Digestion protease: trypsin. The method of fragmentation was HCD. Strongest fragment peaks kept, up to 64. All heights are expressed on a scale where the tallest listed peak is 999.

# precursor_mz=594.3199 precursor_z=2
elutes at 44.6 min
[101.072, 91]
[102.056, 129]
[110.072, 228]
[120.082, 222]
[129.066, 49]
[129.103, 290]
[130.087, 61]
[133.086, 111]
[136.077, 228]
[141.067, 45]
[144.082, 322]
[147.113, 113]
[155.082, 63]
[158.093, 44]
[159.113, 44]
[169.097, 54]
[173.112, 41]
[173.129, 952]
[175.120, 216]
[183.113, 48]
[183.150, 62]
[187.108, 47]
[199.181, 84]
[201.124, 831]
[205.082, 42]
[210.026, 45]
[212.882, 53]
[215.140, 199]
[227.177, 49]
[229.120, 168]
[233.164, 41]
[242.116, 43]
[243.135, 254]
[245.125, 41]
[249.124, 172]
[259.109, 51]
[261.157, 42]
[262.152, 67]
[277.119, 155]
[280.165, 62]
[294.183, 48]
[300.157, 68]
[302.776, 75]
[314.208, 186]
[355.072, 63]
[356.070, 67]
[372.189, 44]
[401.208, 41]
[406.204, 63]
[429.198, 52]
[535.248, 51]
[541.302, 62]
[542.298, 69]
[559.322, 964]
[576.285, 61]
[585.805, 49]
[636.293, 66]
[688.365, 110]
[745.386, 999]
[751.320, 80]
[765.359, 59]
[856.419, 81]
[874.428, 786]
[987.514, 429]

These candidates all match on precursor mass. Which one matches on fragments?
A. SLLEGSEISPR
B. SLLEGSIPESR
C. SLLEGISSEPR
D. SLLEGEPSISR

Candidate D. b and y ion matches: 7 for A, 8 for B, 8 for C and 10 for D.

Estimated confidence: secure, 99%
Fragment annotation: 102.056 -> immonium E; 158.093 -> y1-NH3; 173.129 -> a2; 175.120 -> y1; 183.113 -> b2-H2O; 199.181 -> int(LL-CO); 201.124 -> b2; 215.140 -> int(LE-CO); 227.177 -> int(LL); 243.135 -> int(LE); 245.125 -> y2-NH3; 262.152 -> y2; 280.165 -> y5++; 300.157 -> int(LEG); 314.208 -> b3; 429.198 -> int(LEGE); 542.298 -> y5-NH3; 559.322 -> y5; 585.805 -> prec-NH3++; 688.365 -> y6; 745.386 -> y7; 856.419 -> y8-H2O; 874.428 -> y8; 987.514 -> y9